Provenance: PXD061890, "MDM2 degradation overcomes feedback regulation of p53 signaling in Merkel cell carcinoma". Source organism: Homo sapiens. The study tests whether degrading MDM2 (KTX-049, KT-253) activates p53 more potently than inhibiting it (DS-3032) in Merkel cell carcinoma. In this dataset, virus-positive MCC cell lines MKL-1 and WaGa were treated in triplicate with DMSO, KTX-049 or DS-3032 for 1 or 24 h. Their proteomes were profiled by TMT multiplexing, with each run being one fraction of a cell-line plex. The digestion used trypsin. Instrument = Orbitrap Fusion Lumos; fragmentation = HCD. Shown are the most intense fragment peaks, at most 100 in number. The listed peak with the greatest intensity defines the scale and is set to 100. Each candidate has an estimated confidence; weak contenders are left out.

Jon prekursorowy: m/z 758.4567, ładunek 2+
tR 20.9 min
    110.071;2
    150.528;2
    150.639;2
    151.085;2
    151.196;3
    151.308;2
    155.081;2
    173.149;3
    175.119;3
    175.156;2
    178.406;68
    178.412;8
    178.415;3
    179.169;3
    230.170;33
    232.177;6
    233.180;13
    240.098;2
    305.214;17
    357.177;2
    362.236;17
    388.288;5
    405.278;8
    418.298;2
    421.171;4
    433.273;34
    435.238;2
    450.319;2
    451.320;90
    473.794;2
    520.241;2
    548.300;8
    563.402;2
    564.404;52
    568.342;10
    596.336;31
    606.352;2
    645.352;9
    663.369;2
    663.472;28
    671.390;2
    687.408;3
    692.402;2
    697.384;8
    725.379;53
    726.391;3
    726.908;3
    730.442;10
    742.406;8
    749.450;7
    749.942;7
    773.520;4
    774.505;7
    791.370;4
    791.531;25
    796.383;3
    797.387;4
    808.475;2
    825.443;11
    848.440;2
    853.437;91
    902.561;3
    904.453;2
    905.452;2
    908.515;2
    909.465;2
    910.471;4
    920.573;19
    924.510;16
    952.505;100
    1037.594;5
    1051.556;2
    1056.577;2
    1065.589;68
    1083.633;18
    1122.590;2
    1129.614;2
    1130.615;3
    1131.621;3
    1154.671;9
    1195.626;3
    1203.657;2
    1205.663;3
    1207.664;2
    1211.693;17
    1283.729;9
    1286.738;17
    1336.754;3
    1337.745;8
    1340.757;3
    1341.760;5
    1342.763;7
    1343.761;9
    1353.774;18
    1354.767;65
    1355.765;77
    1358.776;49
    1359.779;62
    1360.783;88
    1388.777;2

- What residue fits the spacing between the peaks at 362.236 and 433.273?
  The match is alanine (A): gap 71.037, residue mass 71.037.

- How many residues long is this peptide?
  8 amino acid residues.

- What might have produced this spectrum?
  - [TMTpro]-GAYEQVIK[TMTpro]	99%

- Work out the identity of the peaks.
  {"451.320": "y(1)", "564.404": "y(2)", "663.472": "y(3)", "791.531": "y(4)", "920.573": "y(5)", "1083.633": "y(6)", "1154.671": "y(7)", "362.236": "b(1)", "433.273": "b(2)", "596.336": "b(3)", "725.379": "b(4)", "853.437": "b(5)", "952.505": "b(6)", "1065.589": "b(7)", "773.520": "y(4)-H2O", "774.505": "y(4)-NH3", "902.561": "y(5)-H2O", "405.278": "a(2)", "568.342": "a(3)", "697.384": "a(4)", "825.443": "a(5)", "924.510": "a(6)", "1037.594": "a(7)", "749.450": "precursor-H2O²⁺", "749.942": "precursor-NH3²⁺", "357.177": "int. EQV", "421.171": "int. YEQ", "520.241": "int. YEQV", "305.214": "whole tag"}